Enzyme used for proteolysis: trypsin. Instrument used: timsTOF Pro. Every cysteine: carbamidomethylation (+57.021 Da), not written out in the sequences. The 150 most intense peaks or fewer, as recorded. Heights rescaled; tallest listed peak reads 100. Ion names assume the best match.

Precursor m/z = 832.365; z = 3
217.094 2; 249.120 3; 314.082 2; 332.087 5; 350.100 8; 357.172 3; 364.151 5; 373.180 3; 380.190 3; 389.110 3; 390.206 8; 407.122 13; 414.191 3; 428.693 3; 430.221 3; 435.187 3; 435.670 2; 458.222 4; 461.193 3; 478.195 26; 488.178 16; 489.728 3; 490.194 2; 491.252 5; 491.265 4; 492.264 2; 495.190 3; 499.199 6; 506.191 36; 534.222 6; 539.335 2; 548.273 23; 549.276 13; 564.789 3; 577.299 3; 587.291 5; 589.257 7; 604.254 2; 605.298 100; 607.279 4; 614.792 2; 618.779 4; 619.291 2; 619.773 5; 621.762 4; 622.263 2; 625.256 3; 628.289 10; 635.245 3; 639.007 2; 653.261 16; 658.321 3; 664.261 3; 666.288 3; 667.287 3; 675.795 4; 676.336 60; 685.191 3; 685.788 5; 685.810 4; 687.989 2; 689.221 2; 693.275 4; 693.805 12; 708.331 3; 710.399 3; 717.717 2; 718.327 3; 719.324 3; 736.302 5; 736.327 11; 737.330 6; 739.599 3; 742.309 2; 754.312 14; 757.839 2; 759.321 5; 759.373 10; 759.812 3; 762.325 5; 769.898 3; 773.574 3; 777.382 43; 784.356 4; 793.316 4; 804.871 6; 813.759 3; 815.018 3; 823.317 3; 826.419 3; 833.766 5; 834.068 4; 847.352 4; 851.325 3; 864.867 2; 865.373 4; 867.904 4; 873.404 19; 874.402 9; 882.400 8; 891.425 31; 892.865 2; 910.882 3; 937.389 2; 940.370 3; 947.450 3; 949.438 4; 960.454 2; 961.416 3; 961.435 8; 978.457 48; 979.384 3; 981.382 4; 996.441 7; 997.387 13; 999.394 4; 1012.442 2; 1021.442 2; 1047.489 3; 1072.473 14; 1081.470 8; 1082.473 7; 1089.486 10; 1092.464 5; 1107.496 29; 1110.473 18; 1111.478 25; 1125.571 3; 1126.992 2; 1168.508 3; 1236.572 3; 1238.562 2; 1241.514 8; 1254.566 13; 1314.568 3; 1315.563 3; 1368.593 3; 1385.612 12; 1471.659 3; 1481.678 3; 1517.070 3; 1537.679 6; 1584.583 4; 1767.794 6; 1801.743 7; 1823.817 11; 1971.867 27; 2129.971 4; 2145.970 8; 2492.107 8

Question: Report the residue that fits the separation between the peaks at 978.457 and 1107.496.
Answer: They sit 129.039 apart, and that matches glutamate (E) (residue mass 129.043).

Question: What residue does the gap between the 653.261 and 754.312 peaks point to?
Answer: The observed gap, 101.051, agrees with the residue mass of threonine (T), 101.048.

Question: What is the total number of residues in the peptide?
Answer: The peptide has 24 residues.

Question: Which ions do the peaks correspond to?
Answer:
b3-H2O	332.087
b3	350.100
FTD internal	364.151
y3-NH3	373.180
y8-H2O++	380.190
b4-H2O	389.110
y3	390.206
b4	407.122
FTDA internal	435.187
a5	478.195
b5-H2O	488.178
y10++	489.728
y4	491.252
MFES internal	495.190
b5	506.191
y5	548.273
y5 13C	549.276
y6-H2O	587.291
b6-CH4SO	589.257
y6	605.298
y12-H2O++	618.779
b6-H2O	635.245
b6	653.261
y7-H2O	658.321
y7	676.336
b7-H2O	736.302
b7	754.312
y8-H2O	759.373
y8	777.382
y16-H2O++	804.871
b8-H2O	851.325
y9-H2O	873.404
y9-H2O 13C	874.402
y9	891.425
b9	940.370
y10-H2O	960.454
y10-NH3	961.435
y10	978.457
b10-H2O	979.384
b10	997.387
a11	1082.473
y11-H2O	1089.486
b11-H2O	1092.464
y11	1107.496
b11	1110.473
b11 13C	1111.478
y12-H2O	1236.572
b12	1241.514
y12	1254.566
y13-NH3	1368.593
y13	1385.612
y14-NH3	1481.678
b17-H2O	1801.743
y19-H2O	1971.867
y21	2145.970

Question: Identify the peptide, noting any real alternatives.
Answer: DSM[+15.9949]GVFTDAGLMFESNTAGGTNTR [near certain]

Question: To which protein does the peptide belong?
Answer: Complement C3-like isoform X1 (LOC113049778, A0A6P6KAT0, Carassius auratus), residues 620 to 643; it is shared, with other genes numbering 25.

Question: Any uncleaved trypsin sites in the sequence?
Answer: None.

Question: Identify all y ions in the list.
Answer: y3, y4, y5, y6, y7, y8, y9, y10, y11, y12, y13 and y21.

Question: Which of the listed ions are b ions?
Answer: b3, b4, b5, b6, b7, b9, b10, b11 and b12.